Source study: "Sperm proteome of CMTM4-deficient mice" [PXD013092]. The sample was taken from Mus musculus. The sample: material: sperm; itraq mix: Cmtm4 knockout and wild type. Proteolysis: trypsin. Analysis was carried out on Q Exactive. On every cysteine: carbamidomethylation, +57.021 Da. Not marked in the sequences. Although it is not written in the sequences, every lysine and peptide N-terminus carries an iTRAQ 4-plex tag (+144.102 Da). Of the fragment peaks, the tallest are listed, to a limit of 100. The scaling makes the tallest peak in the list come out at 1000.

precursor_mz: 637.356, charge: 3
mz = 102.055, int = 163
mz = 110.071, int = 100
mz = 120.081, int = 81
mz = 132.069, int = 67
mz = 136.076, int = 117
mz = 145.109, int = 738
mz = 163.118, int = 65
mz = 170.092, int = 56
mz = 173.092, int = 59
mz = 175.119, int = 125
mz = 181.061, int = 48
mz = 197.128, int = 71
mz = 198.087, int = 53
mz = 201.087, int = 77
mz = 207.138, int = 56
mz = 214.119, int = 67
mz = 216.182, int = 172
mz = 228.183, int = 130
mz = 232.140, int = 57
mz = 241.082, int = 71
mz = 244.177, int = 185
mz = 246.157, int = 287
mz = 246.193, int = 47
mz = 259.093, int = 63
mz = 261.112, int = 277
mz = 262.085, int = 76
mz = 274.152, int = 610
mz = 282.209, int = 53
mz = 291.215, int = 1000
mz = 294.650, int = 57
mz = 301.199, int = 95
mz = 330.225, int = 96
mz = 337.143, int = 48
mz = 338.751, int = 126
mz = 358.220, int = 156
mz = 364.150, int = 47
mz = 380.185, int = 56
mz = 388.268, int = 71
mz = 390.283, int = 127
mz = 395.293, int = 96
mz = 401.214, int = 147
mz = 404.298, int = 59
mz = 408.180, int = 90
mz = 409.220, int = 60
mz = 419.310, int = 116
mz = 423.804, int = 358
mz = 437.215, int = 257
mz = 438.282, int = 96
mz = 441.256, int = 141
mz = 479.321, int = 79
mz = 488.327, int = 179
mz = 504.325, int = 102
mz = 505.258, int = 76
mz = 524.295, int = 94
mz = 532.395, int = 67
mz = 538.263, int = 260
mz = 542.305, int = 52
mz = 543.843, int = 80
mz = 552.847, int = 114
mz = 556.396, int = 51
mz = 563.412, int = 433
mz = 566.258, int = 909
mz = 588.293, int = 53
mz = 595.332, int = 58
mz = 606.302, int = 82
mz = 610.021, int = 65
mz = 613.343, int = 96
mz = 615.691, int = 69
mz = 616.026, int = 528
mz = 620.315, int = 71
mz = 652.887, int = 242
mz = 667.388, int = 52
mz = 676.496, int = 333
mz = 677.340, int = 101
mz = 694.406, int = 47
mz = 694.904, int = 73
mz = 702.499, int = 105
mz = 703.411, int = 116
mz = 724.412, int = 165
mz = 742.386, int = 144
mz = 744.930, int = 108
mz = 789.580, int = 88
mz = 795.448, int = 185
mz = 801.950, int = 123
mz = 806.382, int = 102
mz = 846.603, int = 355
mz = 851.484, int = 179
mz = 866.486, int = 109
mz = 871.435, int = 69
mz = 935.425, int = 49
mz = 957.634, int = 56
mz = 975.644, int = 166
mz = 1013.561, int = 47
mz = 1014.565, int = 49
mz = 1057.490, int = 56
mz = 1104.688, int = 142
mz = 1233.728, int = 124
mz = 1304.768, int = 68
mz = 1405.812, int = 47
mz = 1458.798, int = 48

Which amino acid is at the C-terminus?
K (lysine).

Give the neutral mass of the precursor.
1909.046 Da; that is (m/z − 1.00728) times 3.

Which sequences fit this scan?
VNM[+15.9949]TAEEEGLLKK 99%

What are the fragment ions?
291.215	y(1)
563.412	y(2)
282.209	y(2) 2+
676.496	y(3)
338.751	y(3) 2+
789.580	y(4)
395.293	y(4) 2+
846.603	y(5)
423.804	y(5) 2+
975.644	y(6)
488.327	y(6) 2+
1104.688	y(7)
552.847	y(7) 2+
1233.728	y(8)
1304.768	y(9)
652.887	y(9) 2+
1405.812	y(10)
703.411	y(10) 2+
244.177	b(1)
358.220	b(2)
505.258	b(3)
606.302	b(4)
677.340	b(5)
806.382	b(6)
935.425	b(7)
957.634	y(6)-H2O
479.321	y(6)-H2O 2+
543.843	y(7)-H2O 2+
694.406	y(10)-H2O 2+
694.904	y(10)-NH3 2+
441.256	b(3)-CH4SO
542.305	b(4)-CH4SO
588.293	b(4)-H2O
613.343	b(5)-CH4SO
742.386	b(6)-CH4SO
1057.490	b(9)-CH4SO
216.182	a(1)
330.225	a(2)
616.026	precursor-CH4SO 3+
556.396	internal GLLK
102.055	immonium E
145.109	whole tag

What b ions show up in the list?
b1, b2, b3, b4, b5, b6 and b7.

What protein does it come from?
L-lactate dehydrogenase C chain (Ldhc, P00342), residues 306 to 318.